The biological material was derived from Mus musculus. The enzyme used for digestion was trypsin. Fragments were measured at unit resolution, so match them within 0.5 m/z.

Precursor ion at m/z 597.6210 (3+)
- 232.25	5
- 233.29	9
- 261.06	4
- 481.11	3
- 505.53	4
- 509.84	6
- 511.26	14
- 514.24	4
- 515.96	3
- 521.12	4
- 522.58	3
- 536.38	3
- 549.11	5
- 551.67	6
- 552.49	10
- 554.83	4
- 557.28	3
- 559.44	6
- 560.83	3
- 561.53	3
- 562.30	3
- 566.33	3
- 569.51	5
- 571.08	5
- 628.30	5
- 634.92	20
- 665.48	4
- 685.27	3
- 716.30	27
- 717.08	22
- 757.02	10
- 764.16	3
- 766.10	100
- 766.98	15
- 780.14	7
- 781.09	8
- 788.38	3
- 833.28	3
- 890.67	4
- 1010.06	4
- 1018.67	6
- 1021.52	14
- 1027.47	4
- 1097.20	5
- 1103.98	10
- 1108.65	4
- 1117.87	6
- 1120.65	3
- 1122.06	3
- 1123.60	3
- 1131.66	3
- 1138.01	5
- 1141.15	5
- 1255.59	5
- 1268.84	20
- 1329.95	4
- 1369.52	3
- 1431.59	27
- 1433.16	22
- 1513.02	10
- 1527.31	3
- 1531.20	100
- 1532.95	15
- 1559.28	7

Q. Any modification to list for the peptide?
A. No, nothing to report.

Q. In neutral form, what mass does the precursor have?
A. It comes to 1789.841 Da, via (m/z − 1.00728) × 3.

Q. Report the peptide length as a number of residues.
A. 14 residues.

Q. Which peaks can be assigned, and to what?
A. y2 +GR 232.25, y8 1018.67, y8^2+ 509.84, y10 +SY 1268.84, y10^2+ 634.92, y11 +Y 1431.59, y11^2+ 716.30, y12^2+ +V 766.10, y12^3+ 511.26, b2 +FI 261.06, b10^2+ 665.48, y12-H2O^2+ 757.02, a2 233.29

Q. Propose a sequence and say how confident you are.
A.
#1 FIVYSYKYQHDDGR: 99%